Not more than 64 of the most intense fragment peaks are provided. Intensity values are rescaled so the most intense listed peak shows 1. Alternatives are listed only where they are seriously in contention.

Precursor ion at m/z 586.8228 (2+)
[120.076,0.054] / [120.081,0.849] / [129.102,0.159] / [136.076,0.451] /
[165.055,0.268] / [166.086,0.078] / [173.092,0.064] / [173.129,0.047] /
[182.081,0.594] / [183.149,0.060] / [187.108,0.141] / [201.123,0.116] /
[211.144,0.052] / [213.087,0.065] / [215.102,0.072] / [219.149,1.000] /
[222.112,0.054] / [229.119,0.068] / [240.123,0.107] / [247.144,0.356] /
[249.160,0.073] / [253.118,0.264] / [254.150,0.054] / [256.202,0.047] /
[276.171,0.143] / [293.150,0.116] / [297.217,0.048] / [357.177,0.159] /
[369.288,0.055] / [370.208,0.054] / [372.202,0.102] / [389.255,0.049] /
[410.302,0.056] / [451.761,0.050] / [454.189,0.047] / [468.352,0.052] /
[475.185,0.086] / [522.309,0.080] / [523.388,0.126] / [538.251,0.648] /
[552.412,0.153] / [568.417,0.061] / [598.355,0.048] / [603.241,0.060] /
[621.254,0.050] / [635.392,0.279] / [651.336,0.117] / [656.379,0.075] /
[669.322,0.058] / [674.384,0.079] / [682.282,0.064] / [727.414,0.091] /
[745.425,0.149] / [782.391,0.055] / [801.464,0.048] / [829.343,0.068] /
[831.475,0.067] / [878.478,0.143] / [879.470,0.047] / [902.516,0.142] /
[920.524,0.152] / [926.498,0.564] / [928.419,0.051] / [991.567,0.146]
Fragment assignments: y1 +Y 182.081; y2 +A 253.118; y5 +PST 538.251; y6 +I 651.336; y8 +FK 926.498; b2 +FV 247.144; b4 +FK 522.309; b5 +I 635.392; b8 +PST 920.524; b9 +A 991.567; b7-H2O 801.464; b8-H2O 902.516; b8-H2O^2+ 451.761; a2 219.149; int TA 173.092; int IP-CO 183.149; int IP 211.144; int FK 276.171; int PSTA 357.177; int FKI 389.255; imm F 120.081; imm Y 136.076
Best match: FVFKIPSTAY
Probability correct: 99%
Mods: none | Molecular formula: C59H85N11O14 | Calculated monoisotopic mass: 1171.6277 Da | Explained intensity: 64% | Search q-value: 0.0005 | Protein match: Phospholipid-transporting ATPase ABCA1 (ABCA1, O95477) | Precursor neutral mass: 1171.631 Da | Order not fixed by the main ion series: F1-V2, F3-K4, P6-T8

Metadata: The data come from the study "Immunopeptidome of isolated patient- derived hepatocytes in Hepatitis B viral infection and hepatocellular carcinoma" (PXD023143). The sample was taken from Homo sapiens. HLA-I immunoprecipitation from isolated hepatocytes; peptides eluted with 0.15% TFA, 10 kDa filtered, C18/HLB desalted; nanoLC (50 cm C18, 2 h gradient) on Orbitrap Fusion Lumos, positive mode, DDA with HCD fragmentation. Sample conditions: extract: HLA-I bound peptides (immunoprecipitation). No protease was used to prepare these peptides. These are HCD spectra acquired on Orbitrap Fusion Lumos.